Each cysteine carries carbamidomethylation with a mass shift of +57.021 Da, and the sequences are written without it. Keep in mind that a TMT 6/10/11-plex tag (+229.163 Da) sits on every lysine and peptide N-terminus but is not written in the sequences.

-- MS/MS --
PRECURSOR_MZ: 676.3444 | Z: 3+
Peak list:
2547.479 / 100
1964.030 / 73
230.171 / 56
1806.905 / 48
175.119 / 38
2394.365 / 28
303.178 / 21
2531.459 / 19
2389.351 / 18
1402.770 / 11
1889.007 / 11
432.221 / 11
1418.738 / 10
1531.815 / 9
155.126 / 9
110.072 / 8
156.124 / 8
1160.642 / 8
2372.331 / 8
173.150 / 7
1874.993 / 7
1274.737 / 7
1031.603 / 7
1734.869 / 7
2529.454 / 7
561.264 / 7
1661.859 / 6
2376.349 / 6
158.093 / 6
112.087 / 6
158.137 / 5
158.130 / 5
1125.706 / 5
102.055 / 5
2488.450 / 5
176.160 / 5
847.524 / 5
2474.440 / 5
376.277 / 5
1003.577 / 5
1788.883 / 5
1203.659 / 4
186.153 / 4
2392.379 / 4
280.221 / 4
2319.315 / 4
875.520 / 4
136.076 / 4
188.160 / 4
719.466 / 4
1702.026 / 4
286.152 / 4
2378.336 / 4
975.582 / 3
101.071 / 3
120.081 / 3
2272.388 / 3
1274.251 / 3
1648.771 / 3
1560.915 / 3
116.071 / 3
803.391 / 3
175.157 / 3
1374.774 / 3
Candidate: M[+15.9949]MTKEELEEEQR 70%; alternatively MM[+15.9949]TKEELEEEQR 15%
The fragments leave the site open.
Observed mass: 2026.011 Da
Fragment ions under the best match:
| m/z | ion |
|---|---|
| 101.071 | immonium Q |
| 102.055 | immonium E |
| 112.087 | immonium R-NH3 |
| 158.093 | y1-NH3 |
| 175.119 | y1 |
| 230.171 | cleaved tag |
| 286.152 | y2-NH3 |
| 303.178 | y2 |
| 432.221 | y3 |
| 561.264 | y4 |
| 803.391 | y6 |
| 1031.603 | b5-CH4SO |
| 1160.642 | b6-CH4SO |
| 1402.770 | b8-CH4SO |
| 1418.738 | y9 |
| 1531.815 | b9-CH4SO |

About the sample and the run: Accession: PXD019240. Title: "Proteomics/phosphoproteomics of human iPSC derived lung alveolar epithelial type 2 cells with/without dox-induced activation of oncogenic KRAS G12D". The sample derives from Homo sapiens. Sample details: strain: iPSC line with NKX2-1 GFP and SFTPC tdTomato reporters; material: iPSC-derived alveolar epithelial type 2 cells; genotype: doxycycline-inducible KRAS G12D in AAVS1; extract: whole proteome; tmt mix: doxycycline vs vehicle. Proteolytic enzyme: trypsin. The peptides were measured on Q Exactive HF-X. Charge deconvolution was applied to those fragments whose charge was readable.